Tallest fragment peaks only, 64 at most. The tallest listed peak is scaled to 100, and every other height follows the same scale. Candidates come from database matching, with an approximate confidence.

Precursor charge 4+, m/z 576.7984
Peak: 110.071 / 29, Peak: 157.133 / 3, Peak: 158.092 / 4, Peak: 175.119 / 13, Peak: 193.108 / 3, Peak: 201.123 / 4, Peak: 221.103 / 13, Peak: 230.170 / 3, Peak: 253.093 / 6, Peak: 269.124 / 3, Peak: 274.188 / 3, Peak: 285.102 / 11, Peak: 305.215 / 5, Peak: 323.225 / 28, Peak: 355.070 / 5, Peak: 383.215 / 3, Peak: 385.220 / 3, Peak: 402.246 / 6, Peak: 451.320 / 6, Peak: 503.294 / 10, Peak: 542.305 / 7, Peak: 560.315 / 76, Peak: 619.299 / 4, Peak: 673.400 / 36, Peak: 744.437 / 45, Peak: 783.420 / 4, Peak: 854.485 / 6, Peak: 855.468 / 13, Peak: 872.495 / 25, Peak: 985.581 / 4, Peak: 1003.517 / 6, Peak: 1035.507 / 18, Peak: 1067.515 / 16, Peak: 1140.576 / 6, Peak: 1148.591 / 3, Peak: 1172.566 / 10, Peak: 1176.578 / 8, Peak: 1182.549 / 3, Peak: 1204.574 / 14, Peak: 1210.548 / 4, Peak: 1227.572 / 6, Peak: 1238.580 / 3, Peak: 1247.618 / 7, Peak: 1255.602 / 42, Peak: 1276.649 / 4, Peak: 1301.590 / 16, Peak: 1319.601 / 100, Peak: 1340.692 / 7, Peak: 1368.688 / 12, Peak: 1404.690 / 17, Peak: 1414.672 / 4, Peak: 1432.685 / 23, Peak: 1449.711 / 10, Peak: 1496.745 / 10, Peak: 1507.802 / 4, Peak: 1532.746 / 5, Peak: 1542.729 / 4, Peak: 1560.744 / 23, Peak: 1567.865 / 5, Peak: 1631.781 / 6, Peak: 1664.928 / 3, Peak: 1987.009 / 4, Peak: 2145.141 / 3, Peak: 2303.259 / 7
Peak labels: y1 175.119; y2 274.188; y3 402.246; y4 503.294; y5 560.315; y6 673.400; y7 744.437; y8 872.495; y9 985.581; b6 1067.515; b7 1204.574; b8 1319.601; b9 1432.685; b10 1560.744; b11 1631.781; y1-17 158.092; y3-17 385.220; y5-18 542.305; y8-18 854.485; y8-17 855.468; y13-17 1496.745; b6-64 1003.517; b7-64 1140.576; b8-64 1255.602; b8-18 1301.590; b9-64 1368.688; b9-18 1414.672; b10-18 1542.729; a7 1176.578; a9 1404.690; a10 1532.746; int. HD 253.093; immonium H 110.071; whole tag 305.215
Call: [TMTpro]-M[Oxidation]HTTFEHDIQALGTQVR (confidence 98%)
PTMs: a TMTpro tag on the N-terminus and oxidation on M1
Molecular formula: C93[13C]7H159N27[15N]2O31S
Theoretical neutral mass: 2303.1653 Da
Backbone bonds with an ion: 11 of 16
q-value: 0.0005
Measured neutral mass: 2303.164 Da

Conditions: Sampled organism(s): Rattus norvegicus. Sample conditions: material: hippocampus; time: aged (70 weeks old at start); tmt mix: ethanol gavage and water gavage rats; fraction: 1. Digestion was done with trypsin. Analysis was carried out on Q Exactive HF.